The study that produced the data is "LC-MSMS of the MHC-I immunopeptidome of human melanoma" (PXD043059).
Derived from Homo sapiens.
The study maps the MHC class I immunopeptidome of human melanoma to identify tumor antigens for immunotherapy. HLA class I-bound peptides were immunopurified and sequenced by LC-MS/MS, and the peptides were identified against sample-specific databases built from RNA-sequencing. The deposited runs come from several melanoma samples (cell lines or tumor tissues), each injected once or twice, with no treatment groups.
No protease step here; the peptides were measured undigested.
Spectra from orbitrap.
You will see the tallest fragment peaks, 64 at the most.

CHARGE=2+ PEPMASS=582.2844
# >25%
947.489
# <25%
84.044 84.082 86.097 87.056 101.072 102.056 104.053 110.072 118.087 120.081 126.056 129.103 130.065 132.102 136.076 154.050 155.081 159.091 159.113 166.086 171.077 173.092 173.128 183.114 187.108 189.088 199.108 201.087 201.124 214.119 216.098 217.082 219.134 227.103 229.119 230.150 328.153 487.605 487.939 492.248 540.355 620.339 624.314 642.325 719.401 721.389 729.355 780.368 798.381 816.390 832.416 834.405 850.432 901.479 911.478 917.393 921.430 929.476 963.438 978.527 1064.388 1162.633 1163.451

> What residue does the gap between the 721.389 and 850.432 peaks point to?
The peaks are 129.043 apart, matching glutamate (E) with residue mass 129.043.

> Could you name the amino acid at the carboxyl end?
The residue is leucine or isoleucine (L/I).

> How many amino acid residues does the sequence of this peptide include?
Residues: 10.

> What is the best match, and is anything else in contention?
* SEPETKWSSI (prob. 0.99)

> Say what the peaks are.
947.489 -> y8, 189.088 -> a2, 86.097 -> imm. L/I, 721.389 -> y6, 929.476 -> y8-18, 217.082 -> b2, 850.432 -> y7, 227.103 -> int(EP), 84.082 -> imm. K-17, 199.108 -> int(EP-28), 132.102 -> y1, 642.325 -> int(PETKW), 219.134 -> y2, 729.355 -> int(PETKWS), 832.416 -> y7-18, 620.339 -> y5, 102.056 -> imm. E, 84.044 -> imm. E-18, 230.150 -> int(TK), 328.153 -> b6-17^2, 159.091 -> imm. W, 492.248 -> y4, 201.124 -> y2-18

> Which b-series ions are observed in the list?
b2.

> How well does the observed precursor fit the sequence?
The computed m/z is 582.2826; the error is therefore +3.1 ppm.

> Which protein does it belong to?
Rab-like protein 6 (RABL6, Q3YEC7), residues 492 to 501.

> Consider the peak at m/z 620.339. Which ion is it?
m/z 620.339: y5, the last 5 residues (KWSSI), charge 1+.